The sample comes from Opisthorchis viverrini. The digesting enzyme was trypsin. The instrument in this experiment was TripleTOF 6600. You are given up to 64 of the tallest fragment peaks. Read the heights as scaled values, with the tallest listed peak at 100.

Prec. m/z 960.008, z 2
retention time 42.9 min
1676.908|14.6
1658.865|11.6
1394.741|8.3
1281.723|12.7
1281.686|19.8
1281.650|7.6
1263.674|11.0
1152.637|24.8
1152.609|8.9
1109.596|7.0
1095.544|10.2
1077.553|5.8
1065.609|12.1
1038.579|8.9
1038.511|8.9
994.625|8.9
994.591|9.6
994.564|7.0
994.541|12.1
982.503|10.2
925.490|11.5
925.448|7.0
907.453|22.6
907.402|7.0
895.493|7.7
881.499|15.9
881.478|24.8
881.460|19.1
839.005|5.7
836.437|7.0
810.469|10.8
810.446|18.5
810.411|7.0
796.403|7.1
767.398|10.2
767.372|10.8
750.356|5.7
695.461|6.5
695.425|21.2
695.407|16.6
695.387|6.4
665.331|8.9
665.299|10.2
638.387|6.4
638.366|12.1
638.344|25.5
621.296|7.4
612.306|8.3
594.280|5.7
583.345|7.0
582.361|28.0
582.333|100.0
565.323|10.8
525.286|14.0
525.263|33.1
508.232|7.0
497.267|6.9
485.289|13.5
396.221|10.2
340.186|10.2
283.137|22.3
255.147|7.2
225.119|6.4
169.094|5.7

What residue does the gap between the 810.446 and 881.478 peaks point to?
The gap comes to 71.032. The residue that fits is alanine (A), residue mass 71.037.

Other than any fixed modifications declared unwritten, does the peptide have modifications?
Yes. Modification(s): acetylation on the N-terminus.

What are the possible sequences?
[Acetyl]-SLPANLESAIADLPPNVR (prob. 99%)

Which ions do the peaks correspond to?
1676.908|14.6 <y16>
1658.865|11.6 <y16-H2O>
1394.741|8.3 <y13>
1281.723|12.7 <?>
1281.686|19.8 <y12>
1281.650|7.6 <?>
1263.674|11.0 <y12-H2O>
1152.637|24.8 <y11>
1152.609|8.9 <?>
1109.596|7.0 <b11>
1095.544|10.2 <?>
1077.553|5.8 <?>
1065.609|12.1 <y10>
1038.579|8.9 <?>
1038.511|8.9 <?>
994.625|8.9 <?>
994.591|9.6 <?>
994.564|7.0 <y9>
994.541|12.1 <?>
982.503|10.2 <?>
925.490|11.5 <?>
925.448|7.0 <b9>
907.453|22.6 <b9-H2O>
907.402|7.0 <?>
895.493|7.7 <y17++>
881.499|15.9 <?>
881.478|24.8 <y8>
881.460|19.1 <?>
839.005|5.7 <?>
836.437|7.0 <?>
810.469|10.8 <?>
810.446|18.5 <y7>
810.411|7.0 <?>
796.403|7.1 <?>
767.398|10.2 <b7>
767.372|10.8 <?>
750.356|5.7 <b7-NH3>
695.461|6.5 <?>
695.425|21.2 <y6>
695.407|16.6 <?>
695.387|6.4 <?>
665.331|8.9 <?>
665.299|10.2 <?>
638.387|6.4 <?>
638.366|12.1 <?>
638.344|25.5 <b6>
621.296|7.4 <?>
612.306|8.3 <?>
594.280|5.7 <?>
583.345|7.0 <?>
582.361|28.0 <?>
582.333|100.0 <y5>
565.323|10.8 <?>
525.286|14.0 <?>
525.263|33.1 <b5>
508.232|7.0 <b5-NH3>
497.267|6.9 <?>
485.289|13.5 <y4>
396.221|10.2 <int(LPAN)>
340.186|10.2 <b3>
283.137|22.3 <?>
255.147|7.2 <?>
225.119|6.4 <b2-H2O>
169.094|5.7 <?>

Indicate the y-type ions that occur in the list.
y4, y5, y6, y7, y8, y9, y10, y11, y12, y13, y16 and y17.

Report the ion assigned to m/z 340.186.
The peak at m/z 340.186 is the ion b3, which here means the first 3 residues (SLP), charge 1+.

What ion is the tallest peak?
m/z 582.333: y5, the last 5 residues (PPNVR), charge 1+.

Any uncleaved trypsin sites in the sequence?
Zero.